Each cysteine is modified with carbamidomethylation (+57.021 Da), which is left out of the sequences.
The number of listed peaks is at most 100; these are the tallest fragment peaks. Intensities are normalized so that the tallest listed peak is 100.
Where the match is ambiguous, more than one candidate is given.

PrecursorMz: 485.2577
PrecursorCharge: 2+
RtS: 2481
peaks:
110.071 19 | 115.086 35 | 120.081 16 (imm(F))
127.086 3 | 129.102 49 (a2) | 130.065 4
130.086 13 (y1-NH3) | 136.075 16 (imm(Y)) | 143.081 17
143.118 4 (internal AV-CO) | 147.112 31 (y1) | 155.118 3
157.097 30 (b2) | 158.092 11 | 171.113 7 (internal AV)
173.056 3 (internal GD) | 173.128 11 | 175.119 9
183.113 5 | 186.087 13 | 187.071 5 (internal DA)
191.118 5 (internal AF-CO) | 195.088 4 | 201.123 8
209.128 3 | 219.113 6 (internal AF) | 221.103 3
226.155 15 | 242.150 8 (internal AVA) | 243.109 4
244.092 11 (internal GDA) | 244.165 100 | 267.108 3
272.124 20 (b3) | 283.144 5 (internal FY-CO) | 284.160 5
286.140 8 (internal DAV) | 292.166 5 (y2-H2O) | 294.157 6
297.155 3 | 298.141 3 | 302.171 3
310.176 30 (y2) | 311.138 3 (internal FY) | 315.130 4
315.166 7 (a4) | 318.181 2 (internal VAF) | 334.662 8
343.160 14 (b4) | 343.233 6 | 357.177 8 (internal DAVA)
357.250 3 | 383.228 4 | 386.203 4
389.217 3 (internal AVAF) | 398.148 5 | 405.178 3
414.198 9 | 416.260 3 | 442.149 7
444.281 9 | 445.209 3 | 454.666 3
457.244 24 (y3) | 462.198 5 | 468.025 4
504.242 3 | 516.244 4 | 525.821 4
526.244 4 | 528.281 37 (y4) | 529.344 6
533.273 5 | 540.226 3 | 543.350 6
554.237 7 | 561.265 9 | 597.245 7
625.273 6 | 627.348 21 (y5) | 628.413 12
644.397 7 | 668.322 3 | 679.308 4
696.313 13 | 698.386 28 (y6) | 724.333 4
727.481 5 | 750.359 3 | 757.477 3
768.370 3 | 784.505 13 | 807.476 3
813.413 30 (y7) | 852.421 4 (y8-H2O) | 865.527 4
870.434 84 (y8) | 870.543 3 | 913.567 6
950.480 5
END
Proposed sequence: VGDAVAFYK
Estimated confidence: very strong
Other candidates: n/a
Modifications: none
Monoisotopic mass: 968.4967 Da
Intensity explained: 51%
Bonds covered: 8 of 8
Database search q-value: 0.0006
Precursor neutral mass: 968.501 Da
Order not fixed by the main ion series: none
Apparently also in the isolation window: AAMEHGVLTVTVPK (3+), giving b2 143.08 | y2 244.17 | y3 343.23 | y4 444.28 | b5 540.23 | y5 543.35 | b6 597.25 | y6 644.40 | b7 696.31 | y7 757.48 | y9 913.57

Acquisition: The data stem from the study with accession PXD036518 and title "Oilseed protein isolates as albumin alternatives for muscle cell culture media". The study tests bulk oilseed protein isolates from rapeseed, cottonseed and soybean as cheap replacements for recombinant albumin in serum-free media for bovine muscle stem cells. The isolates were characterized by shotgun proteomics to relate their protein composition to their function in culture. Conditions of this sample: organism: Brassica napus; material: rapeseed protein isolate; extract: alkaline extraction, acid precipitation, soluble at pH 7.2, ultrafiltration 3 kDa. For digestion, trypsin was used. Setup: Orbitrap Exploris 480, HCD.